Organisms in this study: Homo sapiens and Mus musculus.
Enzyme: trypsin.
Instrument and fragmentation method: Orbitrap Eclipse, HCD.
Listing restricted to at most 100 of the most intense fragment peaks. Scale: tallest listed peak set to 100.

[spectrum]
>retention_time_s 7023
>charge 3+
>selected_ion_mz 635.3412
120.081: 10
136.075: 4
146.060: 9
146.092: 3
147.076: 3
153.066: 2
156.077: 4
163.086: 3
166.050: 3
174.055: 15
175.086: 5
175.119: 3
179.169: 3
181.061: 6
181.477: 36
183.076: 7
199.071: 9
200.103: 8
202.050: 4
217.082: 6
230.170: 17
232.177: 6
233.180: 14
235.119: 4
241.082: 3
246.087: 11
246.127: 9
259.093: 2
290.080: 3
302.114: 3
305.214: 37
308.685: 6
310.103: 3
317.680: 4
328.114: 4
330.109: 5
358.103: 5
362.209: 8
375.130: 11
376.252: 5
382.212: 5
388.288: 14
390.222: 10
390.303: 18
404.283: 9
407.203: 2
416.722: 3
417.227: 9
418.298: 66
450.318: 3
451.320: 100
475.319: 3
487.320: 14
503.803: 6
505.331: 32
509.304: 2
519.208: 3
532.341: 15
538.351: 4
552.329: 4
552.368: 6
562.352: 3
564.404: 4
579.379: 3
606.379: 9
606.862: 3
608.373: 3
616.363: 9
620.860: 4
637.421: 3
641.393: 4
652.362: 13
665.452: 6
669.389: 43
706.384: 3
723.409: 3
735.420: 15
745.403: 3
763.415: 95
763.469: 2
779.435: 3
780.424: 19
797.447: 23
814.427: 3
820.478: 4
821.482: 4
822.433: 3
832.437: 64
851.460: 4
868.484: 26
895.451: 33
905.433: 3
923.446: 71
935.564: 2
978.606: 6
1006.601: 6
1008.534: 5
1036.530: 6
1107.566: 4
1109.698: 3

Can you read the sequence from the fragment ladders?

Precursor: m/z 635.3412; charge: 3+; neutral mass: 1903.002 Da.

y ions read from the C-terminal end; the starting point is water plus a proton (19.018):
y1 451.320: +432.302 = K(+304.21)
y ion 669.389: +218.069 = a gap that may be A + M(+15.99), or M + S (this step gives no order)
y ion 797.447: +128.058 = Q
y ion 868.484: +71.037 = A
Intact peptide (MH+) less the final y ion: 1035.53 = an open gap

Reading from the N-terminal end, the b series starts at a proton (1.007):
b1 418.298: +417.291 = L/I with the terminal +304.21
b2 505.331: +87.033 = S
b4 763.415: +258.084 = maybe E + E
b5 923.446: +160.031 = C(+57.02)
b6 1036.530: +113.084 = L/I
b7 1107.566: +71.036 = A
Step from the final b ion to the whole peptide (MH+ - H2O): 778.43 = an open gap

That gives [+304.2071]-LS[gap 258.084]C[+57.0215]LAQ[gap 218.069]K[+304.2071]; these steps do not settle the rest. Each L may be isoleucine.

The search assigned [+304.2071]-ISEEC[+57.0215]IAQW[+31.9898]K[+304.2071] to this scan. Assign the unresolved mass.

258.084 Da is EE, whose residues add up to 258.085.
218.069 Da is W[+31.9898], whose residues add up to 218.069.
Its calculated mass is 1903.001 Da, and the precursor gives 1903.002.

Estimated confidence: strong
Fragment matches:
451.320,y1 +K[+304.2071]
669.389,y2 +W[+31.9898]
797.447,y3 +Q
868.484,y4 +A
418.298,b1 +[+304.2071]-I
505.331,b2 +S
763.415,b4 +EE
923.446,b5 +C[+57.0215]
1036.530,b6 +I
1107.566,b7 +A
652.362,y2-NH3
779.435,y3-H2O
780.424,y3-NH3
851.460,y4-NH3
487.320,b2-H2O
616.363,b3-H2O
745.403,b4-H2O
905.433,b5-H2O
390.303,a1
606.379,a3
735.420,a4
895.451,a5
1008.534,a6
199.071,internal SE-H2O
200.103,internal AQ
217.082,internal SE
241.082,internal EE-H2O
259.093,internal EE
290.080,internal EC[+57.0215]
305.214,tag ion